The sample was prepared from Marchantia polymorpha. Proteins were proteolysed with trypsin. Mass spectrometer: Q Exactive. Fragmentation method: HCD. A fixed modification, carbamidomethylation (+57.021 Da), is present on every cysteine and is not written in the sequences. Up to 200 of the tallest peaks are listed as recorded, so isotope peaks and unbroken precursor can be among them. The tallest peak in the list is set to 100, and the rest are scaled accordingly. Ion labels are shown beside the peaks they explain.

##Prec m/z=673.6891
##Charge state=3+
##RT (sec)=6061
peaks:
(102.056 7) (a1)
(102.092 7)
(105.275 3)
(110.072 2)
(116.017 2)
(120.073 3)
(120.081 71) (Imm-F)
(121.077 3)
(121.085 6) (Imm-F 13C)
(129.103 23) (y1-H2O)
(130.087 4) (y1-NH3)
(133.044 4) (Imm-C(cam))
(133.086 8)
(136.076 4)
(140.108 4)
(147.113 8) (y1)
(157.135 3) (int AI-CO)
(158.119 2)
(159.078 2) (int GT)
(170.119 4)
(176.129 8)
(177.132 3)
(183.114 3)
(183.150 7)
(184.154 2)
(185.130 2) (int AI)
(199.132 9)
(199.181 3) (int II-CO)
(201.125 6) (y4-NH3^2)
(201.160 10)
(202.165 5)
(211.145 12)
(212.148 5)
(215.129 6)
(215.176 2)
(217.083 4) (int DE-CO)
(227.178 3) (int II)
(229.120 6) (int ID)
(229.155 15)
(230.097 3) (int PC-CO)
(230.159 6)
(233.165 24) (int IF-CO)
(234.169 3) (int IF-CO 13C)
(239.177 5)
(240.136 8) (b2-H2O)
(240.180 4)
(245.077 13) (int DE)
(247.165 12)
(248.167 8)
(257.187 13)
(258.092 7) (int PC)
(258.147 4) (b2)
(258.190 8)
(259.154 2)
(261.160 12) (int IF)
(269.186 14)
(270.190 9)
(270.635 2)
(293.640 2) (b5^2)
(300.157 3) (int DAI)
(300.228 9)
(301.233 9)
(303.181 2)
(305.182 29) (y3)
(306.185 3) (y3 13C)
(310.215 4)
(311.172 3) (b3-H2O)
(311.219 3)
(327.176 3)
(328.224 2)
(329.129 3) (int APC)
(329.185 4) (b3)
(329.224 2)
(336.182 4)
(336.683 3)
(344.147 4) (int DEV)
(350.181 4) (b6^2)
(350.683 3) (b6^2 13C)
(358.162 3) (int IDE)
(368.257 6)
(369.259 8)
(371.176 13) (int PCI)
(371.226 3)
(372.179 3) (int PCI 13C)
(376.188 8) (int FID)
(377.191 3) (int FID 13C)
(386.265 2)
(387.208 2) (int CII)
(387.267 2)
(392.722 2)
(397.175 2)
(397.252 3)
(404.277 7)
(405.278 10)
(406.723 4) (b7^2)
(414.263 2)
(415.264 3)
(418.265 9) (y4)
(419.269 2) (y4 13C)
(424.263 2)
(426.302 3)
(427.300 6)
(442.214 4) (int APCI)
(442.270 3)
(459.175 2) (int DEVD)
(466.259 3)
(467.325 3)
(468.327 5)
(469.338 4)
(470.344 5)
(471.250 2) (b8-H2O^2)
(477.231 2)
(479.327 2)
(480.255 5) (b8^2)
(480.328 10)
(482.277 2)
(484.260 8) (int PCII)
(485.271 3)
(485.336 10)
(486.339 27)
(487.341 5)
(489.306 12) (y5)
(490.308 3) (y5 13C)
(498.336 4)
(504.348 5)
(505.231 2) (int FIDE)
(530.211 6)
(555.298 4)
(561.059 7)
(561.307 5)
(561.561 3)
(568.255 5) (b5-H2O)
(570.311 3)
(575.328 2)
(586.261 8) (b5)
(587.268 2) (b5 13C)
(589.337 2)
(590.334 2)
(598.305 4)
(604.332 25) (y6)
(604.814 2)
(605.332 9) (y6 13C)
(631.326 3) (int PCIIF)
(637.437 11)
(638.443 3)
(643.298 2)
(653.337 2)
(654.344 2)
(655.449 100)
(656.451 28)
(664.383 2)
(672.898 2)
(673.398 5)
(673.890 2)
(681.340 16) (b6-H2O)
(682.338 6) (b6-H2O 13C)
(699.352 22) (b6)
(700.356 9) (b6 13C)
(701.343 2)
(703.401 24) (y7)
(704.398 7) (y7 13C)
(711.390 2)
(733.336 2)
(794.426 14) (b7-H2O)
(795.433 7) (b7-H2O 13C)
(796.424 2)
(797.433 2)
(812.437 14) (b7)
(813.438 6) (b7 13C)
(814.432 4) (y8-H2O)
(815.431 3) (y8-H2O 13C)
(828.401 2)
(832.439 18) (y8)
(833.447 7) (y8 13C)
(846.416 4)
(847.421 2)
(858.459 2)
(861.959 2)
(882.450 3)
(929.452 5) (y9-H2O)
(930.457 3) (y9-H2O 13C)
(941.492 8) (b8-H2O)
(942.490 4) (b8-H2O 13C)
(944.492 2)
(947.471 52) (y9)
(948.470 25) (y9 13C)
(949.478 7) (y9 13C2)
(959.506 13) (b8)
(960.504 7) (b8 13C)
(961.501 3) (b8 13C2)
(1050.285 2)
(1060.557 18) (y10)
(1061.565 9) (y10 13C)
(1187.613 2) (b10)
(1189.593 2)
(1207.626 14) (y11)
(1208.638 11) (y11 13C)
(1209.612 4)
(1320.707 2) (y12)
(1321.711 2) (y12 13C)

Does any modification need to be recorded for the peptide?
Nope.

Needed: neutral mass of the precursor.
2018.045 Da, found by subtracting 1.00728 from the m/z and multiplying the difference by 3.

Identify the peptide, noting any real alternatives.
  EKAPCIIFIDEVDAIGTK (high)

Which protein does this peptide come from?
AAA+ ATPase domain-containing protein (AXG93_862s1010, A0A176WJA4), residues 262 to 279.

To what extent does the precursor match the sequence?
The error is +3.0 ppm relative to the theoretical m/z of 673.6871.

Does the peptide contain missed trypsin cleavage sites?
missed=1; after K2.